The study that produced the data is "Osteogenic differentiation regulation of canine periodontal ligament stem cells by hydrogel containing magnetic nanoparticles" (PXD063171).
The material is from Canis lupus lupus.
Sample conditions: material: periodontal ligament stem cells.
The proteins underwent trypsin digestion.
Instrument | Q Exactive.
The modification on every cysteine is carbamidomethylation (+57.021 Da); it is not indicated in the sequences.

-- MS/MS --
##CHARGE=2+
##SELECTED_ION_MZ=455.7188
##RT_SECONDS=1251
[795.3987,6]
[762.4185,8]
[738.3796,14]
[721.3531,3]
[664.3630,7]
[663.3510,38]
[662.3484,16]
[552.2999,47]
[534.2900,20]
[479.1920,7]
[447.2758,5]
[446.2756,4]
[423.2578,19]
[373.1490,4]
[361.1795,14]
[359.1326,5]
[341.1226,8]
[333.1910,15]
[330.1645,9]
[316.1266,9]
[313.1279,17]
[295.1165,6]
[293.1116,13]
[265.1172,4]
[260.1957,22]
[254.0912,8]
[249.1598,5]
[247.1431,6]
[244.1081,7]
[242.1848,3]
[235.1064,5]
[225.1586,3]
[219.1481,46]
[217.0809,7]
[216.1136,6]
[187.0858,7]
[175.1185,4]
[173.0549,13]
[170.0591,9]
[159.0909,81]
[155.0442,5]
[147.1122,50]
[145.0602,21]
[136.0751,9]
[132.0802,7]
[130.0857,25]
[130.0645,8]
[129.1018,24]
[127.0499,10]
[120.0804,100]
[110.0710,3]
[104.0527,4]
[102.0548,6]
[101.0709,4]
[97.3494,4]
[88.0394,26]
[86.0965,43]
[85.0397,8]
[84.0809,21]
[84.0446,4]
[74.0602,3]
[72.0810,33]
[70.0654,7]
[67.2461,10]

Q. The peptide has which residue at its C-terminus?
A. It is lysine (K).

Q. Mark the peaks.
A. y1 (147.11) | y2 (260.20) | y3 (423.26) | y4 (552.30) | y5 (738.38) | y6 (795.40) | b2 (173.05) | b3 (359.13) | y1-H2O (129.10) | y1-NH3 (130.09) | y2-H2O (242.18) | y4-H2O (534.29) | y5-NH3 (721.35) | y5-NH3^2 (361.18) | b2-H2O (155.04) | b3-H2O (341.12) | a1 (88.04) | a2 (145.06) | GW-CO internal (216.11) | GW internal (244.11) | EY-CO internal (265.12) | EY internal (293.11) | WE internal (316.13) | GWE internal (373.15) | WEY internal (479.19) | Imm-E-H2O (84.04) | Imm-K-NH3 (84.08) | Imm-L/I (86.10) | Imm-E (102.05) | Imm-Y (136.08) | Imm-W (159.09)

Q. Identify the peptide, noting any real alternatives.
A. DGWEYLK 99%

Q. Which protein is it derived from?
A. MICOS complex subunit MIC13 (MICOS13, A0A8C0P833), residues 126 to 132.

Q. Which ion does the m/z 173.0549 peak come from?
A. That's b2 at m/z 173.0549, in other words the first 2 residues (DG), charge 1+.